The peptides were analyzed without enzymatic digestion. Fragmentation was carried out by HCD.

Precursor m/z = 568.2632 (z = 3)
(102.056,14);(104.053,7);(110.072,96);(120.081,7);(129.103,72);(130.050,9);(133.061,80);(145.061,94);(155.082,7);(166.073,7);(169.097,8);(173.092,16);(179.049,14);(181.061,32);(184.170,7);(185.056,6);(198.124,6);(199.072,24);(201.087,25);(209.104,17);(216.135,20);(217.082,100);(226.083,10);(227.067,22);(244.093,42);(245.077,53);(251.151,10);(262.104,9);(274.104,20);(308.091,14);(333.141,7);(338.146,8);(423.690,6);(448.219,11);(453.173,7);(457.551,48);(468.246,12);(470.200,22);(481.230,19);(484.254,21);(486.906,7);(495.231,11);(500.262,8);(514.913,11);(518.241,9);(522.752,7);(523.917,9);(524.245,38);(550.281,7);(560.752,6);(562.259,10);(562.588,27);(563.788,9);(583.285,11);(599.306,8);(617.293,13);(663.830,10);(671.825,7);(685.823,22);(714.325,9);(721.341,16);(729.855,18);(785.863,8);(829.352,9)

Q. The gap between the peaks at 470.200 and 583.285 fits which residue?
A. The gap equals 113.085 and corresponds to leucine or isoleucine (L/I), which has a residue mass of 113.084.

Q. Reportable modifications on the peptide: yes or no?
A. No modifications to list.

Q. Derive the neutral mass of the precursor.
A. Mass (neutral) 1701.768 Da, computed as (m/z − 1.00728) × 3.

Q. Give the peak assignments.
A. 217.082 (a_2+); 110.072 (Imm-H); 133.061 (y_1+); 245.077 (b_2+); 244.093 (y_2-H2O+); 562.588 (parent-NH3+++); 201.087 (int(AE)); 227.067 (b_2-H2O+); 470.200 (y_4+); 685.823 (b_12++); 216.135 (int(SK)); 729.855 (y_13++); 209.104 (int(HA)); 721.341 (b_13++); 173.092 (int(TA)); 102.056 (Imm-E); 617.293 (b_11++); 495.231 (b_9++); 583.285 (y_5+); 562.259 (parent-H2O+++); 251.151 (int(IH)); 262.104 (y_2+); 714.325 (y_6+); 829.352 (y_7+); 338.146 (int(HAE)); 785.863 (b_14++); 333.141 (y_3+); 104.053 (Imm-M); 453.173 (y_4-NH3+); 155.082 (int(TA-H2O)); 486.906 (y_13+++); 198.124 (int(SK-H2O)); 560.752 (b_10++)

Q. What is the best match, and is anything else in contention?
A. DESKKTANDMIHAEN
Est. probability: 0.99